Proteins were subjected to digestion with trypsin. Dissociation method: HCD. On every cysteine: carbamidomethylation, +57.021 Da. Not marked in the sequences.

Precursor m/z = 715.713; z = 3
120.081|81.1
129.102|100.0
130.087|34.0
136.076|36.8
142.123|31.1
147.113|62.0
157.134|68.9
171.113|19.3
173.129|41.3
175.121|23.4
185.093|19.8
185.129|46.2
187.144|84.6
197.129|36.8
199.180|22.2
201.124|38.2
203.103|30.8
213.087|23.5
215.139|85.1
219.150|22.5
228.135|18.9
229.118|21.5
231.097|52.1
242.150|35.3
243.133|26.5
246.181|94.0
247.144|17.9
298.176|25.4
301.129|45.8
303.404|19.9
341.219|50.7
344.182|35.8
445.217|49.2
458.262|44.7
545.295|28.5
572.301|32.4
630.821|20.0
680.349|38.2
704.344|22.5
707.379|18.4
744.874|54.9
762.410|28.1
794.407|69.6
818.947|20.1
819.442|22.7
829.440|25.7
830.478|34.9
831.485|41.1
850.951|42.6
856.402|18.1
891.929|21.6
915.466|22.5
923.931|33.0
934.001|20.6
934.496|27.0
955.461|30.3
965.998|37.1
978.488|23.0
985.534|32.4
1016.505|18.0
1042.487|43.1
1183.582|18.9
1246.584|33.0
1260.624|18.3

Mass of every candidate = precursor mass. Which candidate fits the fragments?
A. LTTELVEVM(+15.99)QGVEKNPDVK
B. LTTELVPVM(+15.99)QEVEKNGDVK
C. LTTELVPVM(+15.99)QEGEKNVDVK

(A)

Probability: 0.99
Annotated peaks: 147.113 -> y1; 246.181 -> y2; 458.262 -> y4; 572.301 -> y5; 829.440 -> y7; 985.534 -> y9; 1260.624 -> y11; 630.821 -> y11^2+; 680.349 -> y12^2+; 744.874 -> y13^2+; 794.407 -> y14^2+; 850.951 -> y15^2+; 915.466 -> y16^2+; 965.998 -> y17^2+; 1016.505 -> y18^2+; 215.139 -> b2; 129.102 -> y1-H2O; 130.087 -> y1-NH3; 344.182 -> y3-NH3; 762.410 -> y14-CH4SO^2+; 818.947 -> y15-CH4SO^2+; 934.001 -> y17-CH4SO^2+; 197.129 -> b2-H2O; 298.176 -> b3-H2O; 187.144 -> a2; 819.442 -> y15-CH4SO^2+ M+1; 934.496 -> y17-CH4SO^2+ M+1